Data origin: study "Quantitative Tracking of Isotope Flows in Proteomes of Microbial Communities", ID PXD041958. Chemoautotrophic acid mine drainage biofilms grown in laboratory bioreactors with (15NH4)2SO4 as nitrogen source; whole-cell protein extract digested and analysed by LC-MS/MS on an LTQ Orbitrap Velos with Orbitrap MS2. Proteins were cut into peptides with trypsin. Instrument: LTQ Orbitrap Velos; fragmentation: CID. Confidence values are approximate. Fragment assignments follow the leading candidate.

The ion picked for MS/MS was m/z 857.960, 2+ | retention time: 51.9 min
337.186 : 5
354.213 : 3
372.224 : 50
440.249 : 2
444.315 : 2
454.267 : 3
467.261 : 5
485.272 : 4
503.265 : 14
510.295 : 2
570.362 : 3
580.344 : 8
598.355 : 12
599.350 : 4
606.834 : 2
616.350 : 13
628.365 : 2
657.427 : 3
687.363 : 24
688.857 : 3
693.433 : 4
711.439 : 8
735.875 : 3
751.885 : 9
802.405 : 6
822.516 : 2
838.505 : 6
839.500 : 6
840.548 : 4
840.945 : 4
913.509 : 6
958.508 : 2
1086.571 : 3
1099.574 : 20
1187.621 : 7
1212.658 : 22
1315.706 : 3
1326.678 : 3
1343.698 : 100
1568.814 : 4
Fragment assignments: 372.22 is y3 | 503.27 is y4 | 616.35 is y5 | 802.41 is y7 | 958.51 is y8 | 1086.57 is y9 | 1187.62 is y10 | 687.36 is y12 2+ | 751.89 is y13 2+ | 913.51 is b8 | 1099.57 is b10 | 1212.66 is b11 | 606.83 is b11 2+ | 1343.70 is b12 | 1568.81 is b14 | 354.21 is y3-H2O | 510.30 is b5-H2O | 1326.68 is b12-NH3 | 1315.71 is a12
Interpretation: VIESVTQRGELMPQK, very strong, 99%
Mods: none | Formula: C73H127N21O24S | Monoisotopic mass: 1713.9084 Da | Observed mass: 1713.905 Da